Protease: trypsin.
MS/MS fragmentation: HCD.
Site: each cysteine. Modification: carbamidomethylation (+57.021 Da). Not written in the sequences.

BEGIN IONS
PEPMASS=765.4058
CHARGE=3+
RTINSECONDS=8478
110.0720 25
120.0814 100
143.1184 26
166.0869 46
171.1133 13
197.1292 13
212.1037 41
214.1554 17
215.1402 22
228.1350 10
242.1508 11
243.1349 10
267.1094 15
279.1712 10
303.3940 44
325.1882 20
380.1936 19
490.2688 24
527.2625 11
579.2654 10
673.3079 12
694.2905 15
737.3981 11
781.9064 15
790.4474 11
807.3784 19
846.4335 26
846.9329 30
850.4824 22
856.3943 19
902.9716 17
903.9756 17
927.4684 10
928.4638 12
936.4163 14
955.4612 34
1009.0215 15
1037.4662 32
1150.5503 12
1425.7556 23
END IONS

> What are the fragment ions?
166.0869 is y1, 279.1712 is y2, 490.2688 is y4, 171.1133 is b2, 242.1508 is b3, 856.3943 is b9, 955.4612 is b10, 1425.7556 is b14, 781.9064 is b15++, 846.4335 is b16++, 902.9716 is b17++, 143.1184 is a2, 214.1554 is a3, 927.4684 is a10, 197.1292 is VP internal, 212.1037 is PN internal, 215.1402 is EI-CO internal, 228.1350 is NL internal, 243.1349 is EI internal, 267.1094 is HE internal, 325.1882 is IPN internal, 380.1936 is LHE internal, 527.2625 is FLHE internal, 737.3981 is PIFLHE internal, 110.0720 is imm H, 120.0814 is imm F, 846.9329 is b16++ M+1

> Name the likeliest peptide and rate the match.
AVADGRGDNVPIFLHEIPNLF, probability 99%

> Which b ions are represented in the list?
b2, b3, b9, b10, b14, b15, b16 and b17.

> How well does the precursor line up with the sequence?
Error in ppm: +4.4 (calculated m/z 765.4024).

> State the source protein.
GM14349p (anon-WO0153538.36, Q9VAC1), residues 128 to 148.

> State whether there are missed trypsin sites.
The chain stayed uncut after R6, which makes 1.